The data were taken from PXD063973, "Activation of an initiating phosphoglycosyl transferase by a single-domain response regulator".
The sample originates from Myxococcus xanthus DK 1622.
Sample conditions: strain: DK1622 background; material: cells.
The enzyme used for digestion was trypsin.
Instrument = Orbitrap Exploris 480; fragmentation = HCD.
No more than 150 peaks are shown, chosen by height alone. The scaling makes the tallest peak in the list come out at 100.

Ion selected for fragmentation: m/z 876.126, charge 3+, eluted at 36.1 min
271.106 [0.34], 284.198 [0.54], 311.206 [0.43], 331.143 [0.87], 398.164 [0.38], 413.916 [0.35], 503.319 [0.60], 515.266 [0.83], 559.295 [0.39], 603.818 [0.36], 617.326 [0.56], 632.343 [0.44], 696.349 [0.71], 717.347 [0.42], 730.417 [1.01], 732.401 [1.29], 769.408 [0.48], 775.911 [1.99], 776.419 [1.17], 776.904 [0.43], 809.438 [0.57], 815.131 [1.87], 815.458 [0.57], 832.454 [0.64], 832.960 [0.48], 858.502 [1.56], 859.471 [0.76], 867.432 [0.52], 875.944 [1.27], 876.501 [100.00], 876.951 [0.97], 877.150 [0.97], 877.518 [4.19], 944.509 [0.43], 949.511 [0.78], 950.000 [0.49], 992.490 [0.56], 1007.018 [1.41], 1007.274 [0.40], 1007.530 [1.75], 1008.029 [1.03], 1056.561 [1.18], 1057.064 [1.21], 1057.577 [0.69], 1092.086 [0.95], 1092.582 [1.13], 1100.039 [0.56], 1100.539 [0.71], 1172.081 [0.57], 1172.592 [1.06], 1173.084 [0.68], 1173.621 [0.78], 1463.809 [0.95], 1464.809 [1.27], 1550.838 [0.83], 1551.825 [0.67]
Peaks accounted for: b3 = 284.198, int(VC(cam)A) = 331.143, b5 = 515.266, y4 = 559.295, y5 = 696.349, y12(2+) = 732.401, y13(2+) = 775.911, y13(2+) M+1 = 776.419, y6 = 809.438, y14(2+) = 832.454, y14(2+) M+1 = 832.960, y16(2+) = 949.511, y17(2+) = 1007.018, y18(2+) = 1056.561, y18(2+) M+1 = 1057.064, y19(2+) = 1092.086, y19(2+) M+1 = 1092.582, y20(2+) = 1172.081, y20(2+) M+1 = 1172.592, y20(2+) M+2 = 1173.084, y12 = 1463.809, y12 M+1 = 1464.809, y13 = 1550.838
Interpretation: ALVC(cam)AVDSFISPETLTLLHQQQR
Reliability: about even, 50%
Alternative assignments: ALVC(cam)AVDSFLSPETLTLLHQQQR (about even, 50%)
Mass alone cannot separate the I and L versions.